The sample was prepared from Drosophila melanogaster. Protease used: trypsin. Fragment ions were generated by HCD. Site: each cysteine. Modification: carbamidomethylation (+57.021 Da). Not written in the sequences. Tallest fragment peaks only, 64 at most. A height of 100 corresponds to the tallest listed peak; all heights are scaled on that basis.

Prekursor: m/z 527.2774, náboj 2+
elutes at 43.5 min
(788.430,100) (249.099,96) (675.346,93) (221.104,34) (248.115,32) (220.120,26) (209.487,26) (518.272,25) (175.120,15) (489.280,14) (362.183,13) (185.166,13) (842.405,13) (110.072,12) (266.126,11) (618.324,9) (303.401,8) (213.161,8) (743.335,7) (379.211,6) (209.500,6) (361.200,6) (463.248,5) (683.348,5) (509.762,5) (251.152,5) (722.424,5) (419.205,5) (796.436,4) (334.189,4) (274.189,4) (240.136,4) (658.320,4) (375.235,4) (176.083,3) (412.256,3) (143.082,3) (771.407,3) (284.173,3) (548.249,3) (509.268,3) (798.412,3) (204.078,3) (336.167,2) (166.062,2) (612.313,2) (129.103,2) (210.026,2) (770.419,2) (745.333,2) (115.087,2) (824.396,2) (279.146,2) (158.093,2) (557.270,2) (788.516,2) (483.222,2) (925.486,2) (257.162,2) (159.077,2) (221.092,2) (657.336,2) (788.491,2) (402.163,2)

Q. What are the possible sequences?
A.
1. QHLGENTVR	99%

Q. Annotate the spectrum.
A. imm H 110.072 | y1-NH3 158.093 | y1 175.120 | b2-H2O 248.115 | b2-NH3 249.099 | internal HL 251.152 | y2-NH3 257.162 | b2 266.126 | y2 274.189 | b3-H2O 361.200 | b3-NH3 362.183 | y3 375.235 | b3 379.211 | internal GENT 402.163 | b4-NH3 419.205 | y8^2 463.248 | y4 489.280 | p-H2O^2 518.272 | b5-NH3 548.249 | y5 618.324 | y6-H2O 657.336 | y6-NH3 658.320 | y6 675.346 | y7-H2O 770.419 | y7-NH3 771.407 | y7 788.430 | y8 925.486

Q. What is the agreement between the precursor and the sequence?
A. Using the theoretical m/z of 527.2754, one obtains an error of +3.7 ppm.

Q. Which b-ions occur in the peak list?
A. b2 and b3.

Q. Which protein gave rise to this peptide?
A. ATP synthase subunit beta, mitochondrial (ATPsynbeta, Q05825), residues 78 to 86; the same sequence is also encoded elsewhere (other genes: 1).

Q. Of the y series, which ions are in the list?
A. y1, y2, y3, y4, y5, y6, y7 and y8.